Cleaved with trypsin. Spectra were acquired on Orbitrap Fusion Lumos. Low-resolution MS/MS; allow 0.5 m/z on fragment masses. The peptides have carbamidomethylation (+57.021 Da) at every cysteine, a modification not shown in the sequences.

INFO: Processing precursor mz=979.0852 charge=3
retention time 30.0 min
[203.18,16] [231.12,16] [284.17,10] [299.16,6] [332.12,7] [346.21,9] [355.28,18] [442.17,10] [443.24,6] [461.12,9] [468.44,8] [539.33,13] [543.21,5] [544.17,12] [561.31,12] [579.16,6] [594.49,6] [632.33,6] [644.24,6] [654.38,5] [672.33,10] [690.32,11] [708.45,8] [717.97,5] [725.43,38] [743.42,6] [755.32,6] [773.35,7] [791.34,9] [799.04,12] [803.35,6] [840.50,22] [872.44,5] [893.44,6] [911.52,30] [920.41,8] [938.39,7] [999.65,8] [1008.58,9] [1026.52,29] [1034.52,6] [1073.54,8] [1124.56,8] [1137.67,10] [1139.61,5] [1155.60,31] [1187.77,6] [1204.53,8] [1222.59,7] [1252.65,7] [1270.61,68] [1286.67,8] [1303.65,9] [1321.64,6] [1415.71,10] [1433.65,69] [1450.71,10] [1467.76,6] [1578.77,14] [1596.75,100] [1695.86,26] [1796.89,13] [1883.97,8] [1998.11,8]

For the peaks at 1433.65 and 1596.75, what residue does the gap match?
The difference is 163.10, which corresponds to tyrosine (Y), residue mass 163.06.

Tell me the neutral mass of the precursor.
2934.234 Da, where the mass equals 3 times (m/z − 1.00728).

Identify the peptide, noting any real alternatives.
  TEDDTQTFNSTVYYDEDADGEAIAHK | firm

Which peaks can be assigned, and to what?
203.18 = a2 | 231.12 = b2 | 284.17 = y2 | 346.21 = b3 | 355.28 = y3 | 461.12 = b4 | 468.44 = y4 | 539.33 = y5 | 544.17 = b5-18 | 672.33 = b6-18 | 690.32 = b6 | 708.45 = y7-17 or y13-18^2 | 725.43 = y7 | 773.35 = b7-18 | 791.34 = b7 | 799.04 = y14^2 | 840.50 = y8 | 893.44 = y9-18 | 911.52 = y9 | 920.41 = b8-18 | 938.39 = b8 | 999.65 = y18^2 | 1008.58 = y10-18 | 1026.52 = y10 | 1034.52 = b9-18 | 1137.67 = y11-18 | 1139.61 = b10 | 1155.60 = y11 | 1187.77 = y21^2 | 1222.59 = b11-18 | 1252.65 = y12-18 | 1270.61 = y12 | 1286.67 = y23-18^2 | 1321.64 = b12-18 | 1415.71 = y13-18 | 1433.65 = y13 | 1578.77 = y14-18 | 1596.75 = y14 | 1695.86 = y15 | 1796.89 = y16 | 1883.97 = y17 | 1998.11 = y18

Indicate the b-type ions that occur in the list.
b2, b3, b4, b6, b7, b8 and b10.

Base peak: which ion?
For m/z 1596.75, the assignment is y14: the last 14 residues (YYDEDADGEAIAHK), charge 1+.